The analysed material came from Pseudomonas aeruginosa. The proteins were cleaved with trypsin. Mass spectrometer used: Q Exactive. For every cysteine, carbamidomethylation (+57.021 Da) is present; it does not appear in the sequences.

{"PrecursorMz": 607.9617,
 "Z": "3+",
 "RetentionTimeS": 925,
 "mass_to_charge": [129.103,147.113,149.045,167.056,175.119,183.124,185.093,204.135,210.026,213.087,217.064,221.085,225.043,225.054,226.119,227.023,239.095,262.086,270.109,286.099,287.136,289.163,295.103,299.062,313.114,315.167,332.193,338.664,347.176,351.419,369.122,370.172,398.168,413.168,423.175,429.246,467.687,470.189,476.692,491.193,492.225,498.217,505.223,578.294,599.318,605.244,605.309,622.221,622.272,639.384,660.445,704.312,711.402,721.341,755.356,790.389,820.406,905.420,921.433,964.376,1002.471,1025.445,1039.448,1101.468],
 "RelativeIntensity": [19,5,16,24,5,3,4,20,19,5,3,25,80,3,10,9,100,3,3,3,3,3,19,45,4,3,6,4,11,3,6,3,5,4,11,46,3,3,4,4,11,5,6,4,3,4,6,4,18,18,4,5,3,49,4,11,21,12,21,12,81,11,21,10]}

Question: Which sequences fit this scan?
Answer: NGNHQAVVPDGQLCGAGK
Reliability: 99%

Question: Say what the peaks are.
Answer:
y_1 147.113
y_2 204.135
y_4 332.193
y_5 492.225
y_6 605.309
y_8 790.389
y_9 905.420
y_10 1002.471
b_4 423.175
b_6 622.272
b_7 721.341
b_8 820.406
y_1-H2O 129.103
y_4-NH3 315.167
b_6-NH3 605.244
b_7-NH3 704.312
int. PDG 270.109
int. PDGQ 398.168

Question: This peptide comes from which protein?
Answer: Chitin-binding protein CbpD (cbpD, Q9I589), residues 76 to 93.

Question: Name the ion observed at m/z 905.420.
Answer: That peak, m/z 905.420, is y_9: the last 9 residues (DGQLCGAGK), charge 1+.